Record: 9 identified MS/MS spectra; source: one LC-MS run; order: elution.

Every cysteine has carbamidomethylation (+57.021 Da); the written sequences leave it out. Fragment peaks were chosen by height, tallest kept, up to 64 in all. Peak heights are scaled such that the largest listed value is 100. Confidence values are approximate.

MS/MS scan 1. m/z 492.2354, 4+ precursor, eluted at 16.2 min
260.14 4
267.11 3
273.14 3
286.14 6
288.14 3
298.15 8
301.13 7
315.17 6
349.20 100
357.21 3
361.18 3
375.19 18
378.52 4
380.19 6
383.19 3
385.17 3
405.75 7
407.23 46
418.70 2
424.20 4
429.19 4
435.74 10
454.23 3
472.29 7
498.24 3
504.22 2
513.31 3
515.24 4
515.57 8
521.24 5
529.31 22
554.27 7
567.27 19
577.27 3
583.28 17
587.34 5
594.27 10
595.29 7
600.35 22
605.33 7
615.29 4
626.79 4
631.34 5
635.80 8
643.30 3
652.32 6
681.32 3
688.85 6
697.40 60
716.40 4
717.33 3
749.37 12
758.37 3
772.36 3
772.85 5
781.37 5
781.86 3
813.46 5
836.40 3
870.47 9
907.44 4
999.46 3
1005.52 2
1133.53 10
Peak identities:
361.18  y3
498.24  y4
595.29  y5
298.15  y5^2+
652.32  y6
749.37  y7
375.19  y7^2+
836.40  y8
418.70  y8^2+
907.44  y9
454.23  y9^2+
1133.53  y11
567.27  y11^2+
378.52  y11^3+
635.80  y12^2+
424.20  y12^3+
717.33  y13^2+
781.37  y14^2+
521.24  y14^3+
554.27  y15^3+
583.28  y16^3+
626.79  y12-H2O^2+
772.36  y14-H2O^2+
772.85  y14-NH3^2+
288.14  b3-H2O
315.17  internal SVQ
385.17  internal PEAS
429.19  internal QYH
504.22  internal PGPHD
Proposed sequence: AFSVQYHPEASPGPHDAR, very high
Bonds covered: 13 of 17
Probably co-isolated: GDLPAGPVTR/2 at m/z 491.77, with b3 286.14, b4 383.19, y4 472.29, y5 529.31, y6 600.35, y7 697.40

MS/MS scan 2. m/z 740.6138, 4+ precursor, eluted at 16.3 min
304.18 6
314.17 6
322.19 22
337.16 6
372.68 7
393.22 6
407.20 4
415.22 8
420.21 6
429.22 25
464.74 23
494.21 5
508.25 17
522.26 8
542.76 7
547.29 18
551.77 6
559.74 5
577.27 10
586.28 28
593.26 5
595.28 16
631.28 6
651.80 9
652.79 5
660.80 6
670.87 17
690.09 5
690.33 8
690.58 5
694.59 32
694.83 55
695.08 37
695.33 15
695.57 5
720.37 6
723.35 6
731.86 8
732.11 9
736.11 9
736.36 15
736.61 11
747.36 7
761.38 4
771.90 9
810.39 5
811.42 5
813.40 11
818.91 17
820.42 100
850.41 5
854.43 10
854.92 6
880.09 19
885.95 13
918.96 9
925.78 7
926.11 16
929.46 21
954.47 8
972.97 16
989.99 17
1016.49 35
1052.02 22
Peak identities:
670.87  y12^2+
771.90  y14^2+
820.42  y15^2+
547.29  y15^3+
885.95  y16^2+
929.46  y17^2+
972.97  y18^2+
1016.49  y19^2+
1052.02  y20^2+
747.36  y21^3+
813.40  y23^3+
880.09  y25^3+
925.78  y26^3+
694.59  y26^4+
322.19  b3
393.22  b4
522.26  b5
720.37  b7
429.22  b8^2+
464.74  b9^2+
508.25  b10^2+
551.77  b11^2+
595.28  b12^2+
660.80  b13^2+
811.42  y15-H2O^2+
304.18  b3-H2O
420.21  b8-H2O^2+
542.76  b11-H2O^2+
586.28  b12-H2O^2+
651.80  b13-H2O^2+
736.11  precursor-H2O^4+
736.36  precursor-NH3^4+
694.83  y26^4+ isotope
695.08  y26^4+ 2nd isotope
695.33  y26^4+ 3rd isotope
736.61  precursor-NH3^4+ isotope
926.11  y26^3+ isotope
Proposed sequence: ALHAEPTHASSSMPSDVQVTPVRGEAER, high
Bonds covered: 13 of 27

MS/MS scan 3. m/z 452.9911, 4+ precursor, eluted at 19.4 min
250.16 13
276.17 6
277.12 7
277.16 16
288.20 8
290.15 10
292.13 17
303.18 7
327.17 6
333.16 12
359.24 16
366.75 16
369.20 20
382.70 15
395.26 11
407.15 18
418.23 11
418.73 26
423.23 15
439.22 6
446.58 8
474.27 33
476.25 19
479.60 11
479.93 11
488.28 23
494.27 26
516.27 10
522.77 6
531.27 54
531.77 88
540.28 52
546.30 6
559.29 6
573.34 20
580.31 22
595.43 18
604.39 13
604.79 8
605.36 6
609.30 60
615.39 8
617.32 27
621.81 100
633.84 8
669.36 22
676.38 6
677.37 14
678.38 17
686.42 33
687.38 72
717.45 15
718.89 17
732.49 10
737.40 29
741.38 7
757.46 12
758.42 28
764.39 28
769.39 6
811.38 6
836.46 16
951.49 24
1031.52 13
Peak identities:
633.84  y10^2+
669.36  y11^2+
446.58  y11^3+
718.89  y12^2+
479.60  y12^3+
546.30  y14^3+
741.38  b8-NH3
479.93  y12^3+ isotope
Proposed sequence: GDSLVASKDYERDIIK, high
Bonds covered: 4 of 15

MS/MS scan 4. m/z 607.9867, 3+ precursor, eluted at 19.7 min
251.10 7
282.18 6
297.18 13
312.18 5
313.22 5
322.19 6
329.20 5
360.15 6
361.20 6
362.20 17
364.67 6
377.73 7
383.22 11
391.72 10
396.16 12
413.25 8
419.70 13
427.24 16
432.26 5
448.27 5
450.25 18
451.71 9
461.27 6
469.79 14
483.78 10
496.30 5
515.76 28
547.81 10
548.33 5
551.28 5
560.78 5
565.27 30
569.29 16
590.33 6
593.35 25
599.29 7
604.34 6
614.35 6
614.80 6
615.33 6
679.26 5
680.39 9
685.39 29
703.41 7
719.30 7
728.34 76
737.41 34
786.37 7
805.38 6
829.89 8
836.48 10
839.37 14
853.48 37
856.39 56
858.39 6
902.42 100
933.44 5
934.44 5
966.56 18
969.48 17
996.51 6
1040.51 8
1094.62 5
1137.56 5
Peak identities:
322.19  y2
450.25  y3
565.27  y4
728.34  y5
364.67  y5^2+
856.39  y6
969.48  y7
1040.51  y8
1137.56  y9
569.29  y9^2+
614.35  b5
685.39  b6
391.72  b7^2+
853.48  b8
427.24  b8^2+
966.56  b9
483.78  b9^2+
1094.62  b10
547.81  b10^2+
839.37  y6-NH3
419.70  y6-H2O^2+
560.78  y9-NH3^2+
383.22  b7-NH3^2+
282.18  internal PAL
Proposed sequence: KKEEVAPALQYDQFR, very high
Bonds covered: 9 of 14
Probably co-isolated: YSGQQDFCVGSPIAHR/3 at m/z 607.95, with b2 251.10, y5 593.35, b6 679.26, y7 737.41, y8 836.48, y9 996.51

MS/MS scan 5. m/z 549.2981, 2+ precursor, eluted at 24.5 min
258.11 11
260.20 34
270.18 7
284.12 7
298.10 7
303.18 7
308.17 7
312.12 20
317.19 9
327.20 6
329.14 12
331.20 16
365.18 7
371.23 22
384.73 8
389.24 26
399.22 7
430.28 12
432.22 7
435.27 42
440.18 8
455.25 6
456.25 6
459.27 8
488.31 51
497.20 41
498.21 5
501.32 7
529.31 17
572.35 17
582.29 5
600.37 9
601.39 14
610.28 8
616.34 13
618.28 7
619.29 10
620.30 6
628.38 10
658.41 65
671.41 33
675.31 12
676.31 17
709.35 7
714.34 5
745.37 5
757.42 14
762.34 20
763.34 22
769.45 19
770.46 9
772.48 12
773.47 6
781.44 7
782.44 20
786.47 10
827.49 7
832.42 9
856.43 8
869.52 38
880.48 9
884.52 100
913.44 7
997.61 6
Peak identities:
260.20  y2
389.24  y3
488.31  y4
601.39  y5
658.41  y6
786.47  y7
312.12  b3
440.18  b4
497.20  b5
610.28  b6
709.35  b7
371.23  y3-H2O
769.45  y7-NH3
384.73  y7-H2O^2+
284.12  a3
270.18  internal GIV
329.14  internal AEQ
399.22  internal GIVE
Proposed sequence: (-17.03)-QAEQGIVELK, very high
Bonds covered: 6 of 9
Probably co-isolated: GIHFLGVGVSGGEEGAR/3 at m/z 547.95, with y3 303.18, b3 308.17, y4 432.22, y7 675.31, y8 762.34

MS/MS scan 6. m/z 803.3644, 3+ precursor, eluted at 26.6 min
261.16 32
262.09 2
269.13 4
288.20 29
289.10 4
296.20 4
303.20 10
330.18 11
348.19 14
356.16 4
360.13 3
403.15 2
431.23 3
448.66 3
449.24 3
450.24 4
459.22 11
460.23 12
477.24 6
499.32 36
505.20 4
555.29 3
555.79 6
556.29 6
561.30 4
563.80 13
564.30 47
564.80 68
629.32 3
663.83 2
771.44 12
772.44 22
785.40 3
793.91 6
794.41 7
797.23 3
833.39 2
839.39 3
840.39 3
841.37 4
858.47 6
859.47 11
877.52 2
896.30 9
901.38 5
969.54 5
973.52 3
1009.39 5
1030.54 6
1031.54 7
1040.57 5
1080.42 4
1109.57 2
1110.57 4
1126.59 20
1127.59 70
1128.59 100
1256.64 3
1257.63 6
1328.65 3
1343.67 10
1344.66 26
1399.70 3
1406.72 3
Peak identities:
303.20  y3
499.32  y5
969.54  y9
1040.57  y10
1328.65  y12
1399.70  y13
262.09  b2
896.30  b8
1009.39  b9
1080.42  b10
Proposed sequence: CTGCSACVIACQAENNIPVVGK, high
Bonds covered: 8 of 21
Probably co-isolated: FLSEPGNSPLTGDLR/2 at m/z 801.91, with b2 261.16, y2 288.20, b3 348.19, b4 477.24, y5 561.30, y7 771.44, y8 858.47, y11 1126.59

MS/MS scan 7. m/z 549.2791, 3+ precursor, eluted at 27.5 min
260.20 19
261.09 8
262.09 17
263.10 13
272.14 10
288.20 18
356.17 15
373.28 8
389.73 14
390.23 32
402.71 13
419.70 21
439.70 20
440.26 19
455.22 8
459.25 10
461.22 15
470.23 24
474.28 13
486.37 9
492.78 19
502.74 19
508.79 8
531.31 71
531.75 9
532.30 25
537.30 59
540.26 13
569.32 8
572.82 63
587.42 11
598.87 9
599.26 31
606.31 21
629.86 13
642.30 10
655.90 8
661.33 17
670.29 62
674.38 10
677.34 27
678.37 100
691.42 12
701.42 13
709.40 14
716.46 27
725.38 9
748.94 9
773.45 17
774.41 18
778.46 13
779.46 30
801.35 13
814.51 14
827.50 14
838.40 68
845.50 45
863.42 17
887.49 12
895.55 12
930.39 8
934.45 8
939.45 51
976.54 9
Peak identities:
260.20  y2
373.28  y3
486.37  y4
587.42  y5
716.46  y6
845.50  y7
976.54  y8
356.17  b3
599.26  b5
670.29  b6
801.35  b7
930.39  b8
827.50  y7-H2O
642.30  a6
Proposed sequence: AHFQDAMEETLILK, very high
Bonds covered: 9 of 13

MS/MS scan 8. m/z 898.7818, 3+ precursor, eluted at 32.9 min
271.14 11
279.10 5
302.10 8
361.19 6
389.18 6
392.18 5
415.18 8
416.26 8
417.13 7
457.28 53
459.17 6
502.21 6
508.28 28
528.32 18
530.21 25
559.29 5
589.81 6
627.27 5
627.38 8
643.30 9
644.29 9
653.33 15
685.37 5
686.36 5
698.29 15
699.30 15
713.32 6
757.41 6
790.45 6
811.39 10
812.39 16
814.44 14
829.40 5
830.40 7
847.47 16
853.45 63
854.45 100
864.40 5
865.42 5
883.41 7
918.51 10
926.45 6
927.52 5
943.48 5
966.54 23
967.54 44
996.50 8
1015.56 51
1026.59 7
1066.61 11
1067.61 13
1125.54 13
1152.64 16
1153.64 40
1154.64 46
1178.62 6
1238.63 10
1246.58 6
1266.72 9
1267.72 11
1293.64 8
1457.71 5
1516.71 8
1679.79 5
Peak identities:
457.28  y5
528.32  y6
627.38  y7
790.45  y8
847.47  y9
918.51  y10
1015.56  y11
508.28  y11^2+
1178.62  y12
589.81  y12^2+
1293.64  y13
271.14  b3
653.33  b7
883.41  b9
996.50  b10
1125.54  b11
1238.63  b12
1516.71  b14
1679.79  b15
865.42  b9-H2O
389.18  internal YPAG
392.18  internal LYD
559.29  internal PAGYVA
Proposed sequence: AQAPEGVTELELYDYPAGYVAPGVGK, very high
Bonds covered: 15 of 25
Probably co-isolated: DIDDAISVLPAGPDGALR/2 at m/z 897.97, with y4 416.26, b4 459.17, b5 530.21, b6 643.30, y7 685.37, b8 829.40, y9 853.45, y10 966.54, y12 1152.64

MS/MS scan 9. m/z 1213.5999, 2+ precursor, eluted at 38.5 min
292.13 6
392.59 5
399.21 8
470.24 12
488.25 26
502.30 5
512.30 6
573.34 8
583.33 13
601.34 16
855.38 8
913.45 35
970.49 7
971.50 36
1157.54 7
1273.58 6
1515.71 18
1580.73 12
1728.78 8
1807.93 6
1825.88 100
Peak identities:
502.30  y4
971.50  y8
1157.54  y10
1515.71  y14
1825.88  y18
913.45  y18^2+
488.25  b5
601.34  b6
399.21  b4-H2O
470.24  b5-H2O
583.33  b6-H2O
573.34  a6
Proposed sequence: MLATALPGGVGSVDADPWADLVDR, high
Bonds covered: 6 of 23

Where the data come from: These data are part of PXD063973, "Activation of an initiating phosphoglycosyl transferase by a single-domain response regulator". The analysed material came from Myxococcus xanthus DK 1622. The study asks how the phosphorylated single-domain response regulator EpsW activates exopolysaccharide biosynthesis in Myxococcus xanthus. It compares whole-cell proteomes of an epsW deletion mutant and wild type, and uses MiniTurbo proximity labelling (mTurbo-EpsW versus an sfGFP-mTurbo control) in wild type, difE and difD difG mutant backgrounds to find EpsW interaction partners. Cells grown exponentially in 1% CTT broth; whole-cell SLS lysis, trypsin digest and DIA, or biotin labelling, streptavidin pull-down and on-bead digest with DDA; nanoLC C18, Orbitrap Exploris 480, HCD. Sample conditions: strain: DK1622 background; material: cells. Digestion of the proteins employed trypsin. Acquired on Orbitrap Exploris 480 with HCD.